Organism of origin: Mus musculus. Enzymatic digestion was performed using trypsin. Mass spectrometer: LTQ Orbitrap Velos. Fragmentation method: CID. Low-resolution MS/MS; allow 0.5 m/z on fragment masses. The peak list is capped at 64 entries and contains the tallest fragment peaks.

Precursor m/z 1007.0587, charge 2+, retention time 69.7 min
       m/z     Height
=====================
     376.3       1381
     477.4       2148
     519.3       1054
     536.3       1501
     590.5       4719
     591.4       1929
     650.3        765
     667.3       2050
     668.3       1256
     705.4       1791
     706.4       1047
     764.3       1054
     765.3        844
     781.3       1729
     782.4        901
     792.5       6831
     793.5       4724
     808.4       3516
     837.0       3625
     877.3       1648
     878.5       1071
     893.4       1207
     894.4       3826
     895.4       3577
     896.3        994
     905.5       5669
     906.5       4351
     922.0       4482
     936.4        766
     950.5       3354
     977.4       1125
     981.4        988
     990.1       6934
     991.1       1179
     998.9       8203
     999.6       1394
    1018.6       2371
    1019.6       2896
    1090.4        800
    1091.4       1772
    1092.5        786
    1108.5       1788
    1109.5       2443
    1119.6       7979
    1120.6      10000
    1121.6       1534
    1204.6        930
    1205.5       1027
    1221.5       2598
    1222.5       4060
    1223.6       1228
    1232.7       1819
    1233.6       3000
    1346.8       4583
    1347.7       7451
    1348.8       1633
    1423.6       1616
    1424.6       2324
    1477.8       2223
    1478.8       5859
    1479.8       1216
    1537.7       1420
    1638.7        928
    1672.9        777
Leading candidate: NGGLGHMNITLLSDITK(tmt) (99%)
Modifications: a TMT 6/10/11-plex tag on K17 | Error: +5.0 ppm | Matched intensity: 51% | Backbone bonds with an ion: 16 of 16
Assigned peaks: 376.3 = y1; 477.4 = y2; 590.5 = y3; 705.4 = y4; 792.5 = y5; 905.5 = y6; 1018.6 = y7; 1119.6 = y8; 1232.7 = y9; 1346.8 = y10; 1477.8 = y11; 808.4 = y12++; 837.0 = y13++; 893.4 = y14++; 922.0 = y15++; 950.5 = y16++; 536.3 = b6; 667.3 = b7; 781.3 = b8; 894.4 = b9; 1108.5 = b11; 1221.5 = b12; 1423.6 = b14; 519.3 = b6-NH3; 650.3 = b7-NH3; 764.3 = b8-NH3; 877.3 = b9-NH3; 977.4 = b10-H2O; 1090.4 = b11-H2O; 1091.4 = b11-NH3; 1204.6 = b12-NH3; 591.4 = y3 13C; 706.4 = y4 13C; 782.4 = b8 13C; 878.5 = b9-NH3 13C; 1092.5 = b11-NH3 13C